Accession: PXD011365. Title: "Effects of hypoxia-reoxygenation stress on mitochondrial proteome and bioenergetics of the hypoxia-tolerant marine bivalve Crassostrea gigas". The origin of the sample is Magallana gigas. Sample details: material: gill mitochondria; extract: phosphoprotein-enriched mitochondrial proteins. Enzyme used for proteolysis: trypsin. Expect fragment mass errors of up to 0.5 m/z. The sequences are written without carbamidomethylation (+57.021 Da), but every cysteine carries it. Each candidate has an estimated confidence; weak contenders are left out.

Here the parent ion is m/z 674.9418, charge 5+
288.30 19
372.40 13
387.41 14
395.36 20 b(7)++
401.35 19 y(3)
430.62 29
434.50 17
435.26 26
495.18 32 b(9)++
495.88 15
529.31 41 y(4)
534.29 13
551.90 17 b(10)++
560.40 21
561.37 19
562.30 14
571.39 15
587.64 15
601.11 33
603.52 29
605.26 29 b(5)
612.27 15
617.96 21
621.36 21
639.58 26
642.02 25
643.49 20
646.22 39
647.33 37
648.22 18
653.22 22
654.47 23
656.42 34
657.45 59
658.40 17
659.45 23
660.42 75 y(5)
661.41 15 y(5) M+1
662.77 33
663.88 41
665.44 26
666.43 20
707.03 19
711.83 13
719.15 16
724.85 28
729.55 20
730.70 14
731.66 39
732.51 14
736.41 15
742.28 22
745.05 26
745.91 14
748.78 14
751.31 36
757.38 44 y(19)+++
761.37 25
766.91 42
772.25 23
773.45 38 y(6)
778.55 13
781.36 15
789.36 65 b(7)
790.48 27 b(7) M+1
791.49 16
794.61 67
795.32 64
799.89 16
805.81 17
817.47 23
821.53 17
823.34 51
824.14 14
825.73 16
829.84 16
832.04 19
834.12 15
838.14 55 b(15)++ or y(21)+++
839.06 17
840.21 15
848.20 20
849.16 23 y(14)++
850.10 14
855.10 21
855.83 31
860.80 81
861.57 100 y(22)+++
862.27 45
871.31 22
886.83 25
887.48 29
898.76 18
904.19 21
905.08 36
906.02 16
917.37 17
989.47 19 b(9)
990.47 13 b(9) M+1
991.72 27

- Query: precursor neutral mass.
  Take the m/z, subtract 1.00728, multiply what remains by 5, and you get 3369.673 Da.

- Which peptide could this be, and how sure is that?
  RAFDDAIAELDTLNEESYKDSTLIMQLLR 0.99

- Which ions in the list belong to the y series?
  y3, y4, y5, y6, y14, y19 and y22.

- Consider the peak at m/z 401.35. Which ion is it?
  Peak m/z 401.35 -> y(3): the last 3 residues (LLR), charge 1+.

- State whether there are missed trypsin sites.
  Missed sites: 2, after R1 and K19.